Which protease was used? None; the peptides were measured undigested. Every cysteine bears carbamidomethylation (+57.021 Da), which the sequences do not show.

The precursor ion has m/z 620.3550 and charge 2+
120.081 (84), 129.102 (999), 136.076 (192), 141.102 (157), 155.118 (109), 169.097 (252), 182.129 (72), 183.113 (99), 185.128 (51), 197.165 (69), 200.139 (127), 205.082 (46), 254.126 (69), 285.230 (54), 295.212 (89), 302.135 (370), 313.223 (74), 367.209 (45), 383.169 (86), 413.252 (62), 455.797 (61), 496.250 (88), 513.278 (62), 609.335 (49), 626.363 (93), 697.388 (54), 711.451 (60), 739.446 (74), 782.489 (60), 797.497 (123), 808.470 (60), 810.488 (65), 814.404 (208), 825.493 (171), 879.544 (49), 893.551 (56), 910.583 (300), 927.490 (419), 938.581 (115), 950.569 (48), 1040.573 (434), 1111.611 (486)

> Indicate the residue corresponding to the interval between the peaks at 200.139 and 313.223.
Here the gap is 113.084, a match for leucine or isoleucine (L/I) with its residue mass of 113.084.

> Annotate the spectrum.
{"141.102": "int PA-CO", "169.097": "int PA", "182.129": "b(2)-H2O", "183.113": "b(2)-NH3", "185.128": "int AI", "200.139": "b(2)", "205.082": "y(2)", "285.230": "a(3)", "295.212": "b(3)-H2O", "302.135": "y(3)", "313.223": "b(3)", "413.252": "b(7)++", "513.278": "int INRE", "797.497": "a(7)", "808.470": "b(7)-NH3", "814.404": "y(7)", "825.493": "b(7)", "910.583": "a(8)", "927.490": "y(8)", "938.581": "b(8)", "1040.573": "y(9)", "1111.611": "y(10)"}

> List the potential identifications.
{"KAIINRELPAD": "99%"}

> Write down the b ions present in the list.
b2, b3, b7 and b8.

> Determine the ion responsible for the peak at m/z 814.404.
That's y(7) at m/z 814.404, in other words the last 7 residues (NRELPAD), charge 1+.

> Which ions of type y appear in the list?
y2, y3, y7, y8, y9 and y10.